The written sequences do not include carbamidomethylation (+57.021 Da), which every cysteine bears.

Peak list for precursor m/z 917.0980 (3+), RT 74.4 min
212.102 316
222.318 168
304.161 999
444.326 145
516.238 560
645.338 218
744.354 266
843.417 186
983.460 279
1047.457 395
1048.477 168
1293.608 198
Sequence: AGAEAANYPFATIDPNVGM(ox)VEVPDER
Conf.: tentative, 60%
Peak annotations: int PN at 212.102, y2+ at 304.161, y4+ at 516.238, y6+ at 744.354, y7+ at 843.417, y9+ at 1047.457

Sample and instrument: The study covers Streptococcus pneumoniae TIGR4 and Streptococcus pneumoniae D39. The sample: strain: D39; genotype: wild type; material: cell lysate; extract: size-exclusion fractions 4-5, >10 kDa, SDS-PAGE band. Proteins were subjected to digestion with trypsin. Acquisition was done on Q Exactive HF.